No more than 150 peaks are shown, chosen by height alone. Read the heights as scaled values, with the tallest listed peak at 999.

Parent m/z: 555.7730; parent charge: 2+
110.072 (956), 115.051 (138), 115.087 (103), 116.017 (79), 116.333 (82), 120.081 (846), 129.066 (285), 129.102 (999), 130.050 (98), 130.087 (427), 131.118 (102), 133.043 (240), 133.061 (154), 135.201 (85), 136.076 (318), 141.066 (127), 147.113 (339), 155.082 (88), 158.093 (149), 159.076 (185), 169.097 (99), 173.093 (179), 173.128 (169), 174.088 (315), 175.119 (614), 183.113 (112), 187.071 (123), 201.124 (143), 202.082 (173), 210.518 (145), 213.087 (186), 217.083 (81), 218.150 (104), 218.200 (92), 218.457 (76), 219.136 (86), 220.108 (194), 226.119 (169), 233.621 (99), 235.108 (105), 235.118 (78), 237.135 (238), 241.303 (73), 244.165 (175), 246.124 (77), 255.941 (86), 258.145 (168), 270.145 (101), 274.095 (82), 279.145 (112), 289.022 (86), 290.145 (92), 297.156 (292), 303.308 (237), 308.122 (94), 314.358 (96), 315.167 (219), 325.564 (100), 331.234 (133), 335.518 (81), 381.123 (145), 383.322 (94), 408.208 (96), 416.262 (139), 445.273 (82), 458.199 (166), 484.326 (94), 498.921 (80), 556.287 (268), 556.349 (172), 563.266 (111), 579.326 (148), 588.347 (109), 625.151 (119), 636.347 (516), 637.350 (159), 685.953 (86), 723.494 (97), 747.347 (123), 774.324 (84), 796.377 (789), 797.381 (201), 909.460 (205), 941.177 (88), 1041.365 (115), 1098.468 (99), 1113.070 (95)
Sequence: NSLC[Carbamidomethyl]GYQIR
ID confidence: 99%
Mods: carbamidomethylation on C4
Elemental formula: C46H75N15O15S
Mass error: +2.4 ppm
Share of listed intensity explained: 29%
Backbone bonds with an ion: 6 of 8
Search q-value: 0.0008
Protein: ATP-dependent RNA helicase DHX29 (Dhx29, Q6PGC1)
Position in protein: 655-663
Protein's organism: Mus musculus
Precursor neutral mass: 1109.531 Da
Marked peaks: 175.119 y1; 416.262 y3; 579.326 y4; 636.347 y5; 796.377 y6; 909.460 y7; 202.082 b2; 315.167 b3; 158.093 y1-NH3; 297.156 b3-H2O; 174.088 a2; 381.123 int C[Carbamidomethyl]GY; 133.043 imm(C(cam)); 136.076 imm(Y); 637.350 y5 isotope; 797.381 y6 isotope

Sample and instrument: Sample organism: Mus musculus. The sample: strain: C57BL/6J; material: isolated lung alveolar type 2 cells; genotype: Sftpc I73T knock-in with Emc3 deletion in AT2 cells (I73T/CreERT;Emc3 flox/flox). Proteolysis: trypsin. The instrument in this experiment was Q Exactive HF; ions were fragmented by HCD.